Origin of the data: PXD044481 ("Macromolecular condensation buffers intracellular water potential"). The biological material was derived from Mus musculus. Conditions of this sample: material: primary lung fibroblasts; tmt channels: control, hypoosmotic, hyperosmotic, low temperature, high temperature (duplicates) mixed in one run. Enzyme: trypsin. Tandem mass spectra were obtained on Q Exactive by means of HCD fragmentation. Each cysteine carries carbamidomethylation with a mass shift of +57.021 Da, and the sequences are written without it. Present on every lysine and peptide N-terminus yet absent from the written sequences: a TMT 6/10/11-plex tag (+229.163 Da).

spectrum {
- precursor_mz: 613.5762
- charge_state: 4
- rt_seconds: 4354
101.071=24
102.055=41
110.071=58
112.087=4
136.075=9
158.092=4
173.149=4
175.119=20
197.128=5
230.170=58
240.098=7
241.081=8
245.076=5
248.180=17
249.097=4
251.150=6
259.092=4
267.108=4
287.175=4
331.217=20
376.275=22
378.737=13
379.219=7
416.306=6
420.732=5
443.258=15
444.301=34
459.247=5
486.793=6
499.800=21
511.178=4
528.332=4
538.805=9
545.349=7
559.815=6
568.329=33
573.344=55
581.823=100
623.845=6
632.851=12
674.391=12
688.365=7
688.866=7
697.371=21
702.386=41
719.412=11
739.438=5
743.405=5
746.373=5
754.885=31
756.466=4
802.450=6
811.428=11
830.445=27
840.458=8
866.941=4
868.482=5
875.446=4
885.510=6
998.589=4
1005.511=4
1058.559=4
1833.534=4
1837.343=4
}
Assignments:
- 101.07: Imm-Q
- 102.06: Imm-E
- 110.07: Imm-H
- 112.09: Imm-R-17
- 230.17: intact tag
- 241.08: int. EE-18
- 245.08: int. DE
- 249.10: int. EH-18
- 251.15: int. HL
- 259.09: int. EE
- 267.11: int. EH
- 331.22: b1
- 376.28: y1
- 378.74: y4(2+)
- 379.22: y7(3+)
- 416.31: a2
- 443.26: y5(2+)
- 444.30: b2
- 499.80: y6(2+)
- 511.18: int. DEEH
- 545.35: a3
- 559.82: y7-17(2+)
- 568.33: y7(2+)
- 573.34: b3
- 623.85: y8-18(2+)
- 632.85: y8(2+)
- 674.39: a4
- 688.37: y9-18(2+)
- 688.87: y9-18(2+)+i
- 697.37: y9(2+)
- 702.39: b4
- 739.44: y4-17
- 746.37: y10-17(2+)
- 754.89: y10(2+)
- 756.47: y4
- 802.45: a5
- 811.43: y11(2+)
- 830.45: b5
- 866.94: y12-17(2+)
- 868.48: y5-17
- 885.51: y5
- 998.59: y6
- 1058.56: b7
Peptide matches:
- TIEEQLDEEHLESHRK	99%
Elemental formula: C99[13C]8H173N27[15N]2O36
Calculated monoisotopic mass: 2450.2807 Da
Precursor mass error: -2.0 ppm
Share of listed intensity explained: 74%
Bonds covered: 13 of 15
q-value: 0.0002
From protein: PALM2-AKAP2 fusion protein (Pakap, O54931)
Measured neutral mass: 2450.276 Da
Stretches of unproven order: S13-R15